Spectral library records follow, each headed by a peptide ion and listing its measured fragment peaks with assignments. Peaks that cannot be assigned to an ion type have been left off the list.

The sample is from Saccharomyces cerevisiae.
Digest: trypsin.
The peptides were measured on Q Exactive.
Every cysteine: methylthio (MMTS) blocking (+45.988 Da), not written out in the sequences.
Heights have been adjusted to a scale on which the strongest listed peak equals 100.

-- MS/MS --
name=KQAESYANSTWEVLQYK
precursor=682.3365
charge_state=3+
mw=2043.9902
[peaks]
147.113[86] (y(1))
159.091[100] (Imm-W)
240.133[16] (b(2)-NH3)
310.176[52] (y(2))
311.175[15] (b(3)-NH3)
421.207[16] (y(3)-NH3)
438.237[16] (y(3))
551.317[63] (y(4))
650.381[67] (y(5))
707.337[21] (b(6))
778.363[23] (b(7))
779.426[93] (y(6))
892.416[20] (b(8))
965.509[100] (y(7))
1136.562[22] (y(9)-NH3)
Reliability: 99%

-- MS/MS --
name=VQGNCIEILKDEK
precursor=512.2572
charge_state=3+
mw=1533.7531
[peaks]
129.102[66] (y(1)-H2O)
130.086[22] (y(1)-NH3)
147.112[33] (y(1))
172.071[54] (GN internal)
186.087[9] (QG internal)
200.139[10] (a(2))
211.107[39] (b(2)-NH3)
215.139[12] (IE-CO internal)
228.134[43] (b(2))
235.092[22] (CI-CO internal)
242.186[13] (LK internal)
243.134[19] (IE internal)
244.130[4] (KD internal)
258.144[75] (y(2)-H2O)
263.087[8] (CI internal)
276.155[72] (y(2))
300.128[7] (QGN internal)
321.068[47] (GNC internal)
356.216[12] (IEI internal)
357.212[12] (LKD internal)
373.171[11] (y(3)-H2O)
391.182[40] (y(3))
392.129[9] (CIE internal)
428.741[3] (y(7)-H2O++)
434.152[3] (GNCI internal)
437.746[4] (y(7)++)
470.295[11] (ILKD internal)
486.257[4] (LKDE internal)
494.286[4] (y(8)++)
501.264[10] (y(4)-H2O)
519.277[44] (y(4))
531.162[3] (b(5)-NH3)
548.194[7] (b(5))
568.787[7] (y(9)++)
614.346[9] (y(5)-H2O)
625.806[4] (y(10)++)
632.360[67] (y(5))
654.315[16] (y(11)++)
709.345[15] (y(12)-H2O++)
709.839[27] (y(12)-NH3++)
727.434[4] (y(6)-H2O)
745.445[57] (y(6))
856.473[28] (y(7)-H2O)
874.486[100] (y(7))
987.571[30] (y(8))
Reliability: 99%